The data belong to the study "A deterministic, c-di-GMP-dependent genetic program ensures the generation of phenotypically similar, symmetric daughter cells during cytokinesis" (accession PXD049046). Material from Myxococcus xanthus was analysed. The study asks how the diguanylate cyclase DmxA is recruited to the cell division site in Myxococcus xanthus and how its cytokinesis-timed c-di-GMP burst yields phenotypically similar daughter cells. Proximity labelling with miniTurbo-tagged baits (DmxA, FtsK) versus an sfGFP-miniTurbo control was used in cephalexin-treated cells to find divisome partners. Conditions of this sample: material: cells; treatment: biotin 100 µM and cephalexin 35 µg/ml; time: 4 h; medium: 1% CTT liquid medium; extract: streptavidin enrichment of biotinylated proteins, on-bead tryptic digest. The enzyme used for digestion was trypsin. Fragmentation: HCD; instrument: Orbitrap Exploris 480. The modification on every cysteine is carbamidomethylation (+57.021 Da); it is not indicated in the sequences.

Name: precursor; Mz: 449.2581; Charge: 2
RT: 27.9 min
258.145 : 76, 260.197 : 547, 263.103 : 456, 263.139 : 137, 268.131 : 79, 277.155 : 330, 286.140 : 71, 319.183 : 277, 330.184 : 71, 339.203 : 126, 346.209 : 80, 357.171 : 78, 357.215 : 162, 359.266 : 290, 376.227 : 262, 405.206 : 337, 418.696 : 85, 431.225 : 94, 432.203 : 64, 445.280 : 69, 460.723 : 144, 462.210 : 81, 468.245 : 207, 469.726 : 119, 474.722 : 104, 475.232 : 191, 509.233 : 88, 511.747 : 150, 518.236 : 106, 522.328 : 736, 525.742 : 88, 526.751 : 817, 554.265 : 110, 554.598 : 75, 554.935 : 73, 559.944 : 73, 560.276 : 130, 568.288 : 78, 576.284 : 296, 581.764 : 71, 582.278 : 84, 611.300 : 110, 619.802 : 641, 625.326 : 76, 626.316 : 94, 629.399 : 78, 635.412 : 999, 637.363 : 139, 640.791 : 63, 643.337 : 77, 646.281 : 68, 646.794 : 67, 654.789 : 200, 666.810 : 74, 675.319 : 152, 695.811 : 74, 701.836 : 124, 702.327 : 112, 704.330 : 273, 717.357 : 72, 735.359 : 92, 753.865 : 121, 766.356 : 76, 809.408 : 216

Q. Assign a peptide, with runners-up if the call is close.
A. DFLYVLK
Match confidence: near certain, 98%

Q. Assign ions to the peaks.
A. 260.197 [y2], 359.266 [y3], 522.328 [y4], 635.412 [y5], 263.103 [b2]

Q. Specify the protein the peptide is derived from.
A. High-affnity carbon uptake protein Hat/HatR (BHS09_08230, A0AAE6KRC4), residues 811 to 817 (shared; other genes: 1).

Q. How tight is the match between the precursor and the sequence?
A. Calc. m/z 449.2577, error +1.0 ppm.